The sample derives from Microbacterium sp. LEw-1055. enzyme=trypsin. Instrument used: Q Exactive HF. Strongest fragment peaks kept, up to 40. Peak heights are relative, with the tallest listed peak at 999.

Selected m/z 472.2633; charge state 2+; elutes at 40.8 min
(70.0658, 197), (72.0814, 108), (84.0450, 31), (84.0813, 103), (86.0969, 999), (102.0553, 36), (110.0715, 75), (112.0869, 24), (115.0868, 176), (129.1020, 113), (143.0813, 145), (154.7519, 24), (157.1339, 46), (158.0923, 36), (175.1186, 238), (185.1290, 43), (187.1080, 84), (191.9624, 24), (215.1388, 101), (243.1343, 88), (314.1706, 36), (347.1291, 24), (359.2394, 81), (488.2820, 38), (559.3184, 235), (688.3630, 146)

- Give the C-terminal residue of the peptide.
  Arginine [R].

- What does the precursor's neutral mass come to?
  The m/z less the proton mass (1.00728), all multiplied by 2, is 942.512 Da.

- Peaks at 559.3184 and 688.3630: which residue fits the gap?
  The two peaks differ by 129.0446; this matches glutamate (E), residue mass 129.0426.

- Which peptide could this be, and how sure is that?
    AALEAEIAR	99%

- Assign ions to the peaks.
  84.0450 imm E-H2O | 86.0969 imm L/I | 102.0553 imm E | 112.0869 imm R-NH3 | 115.0868 a2 | 143.0813 b2 | 157.1339 int. AL-CO | 158.0923 y1-NH3 | 175.1186 y1 | 185.1290 int. AL | 215.1388 int. LE-CO | 243.1343 int. LE | 314.1706 int. ALE | 359.2394 y3 | 488.2820 y4 | 559.3184 y5 | 688.3630 y6

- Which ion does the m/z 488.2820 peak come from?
  m/z 488.2820, ion y4, the last 4 residues (EIAR), charge 1+.

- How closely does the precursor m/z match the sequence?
  The calculated m/z equals 472.2640; accordingly, the error equals -1.5 ppm.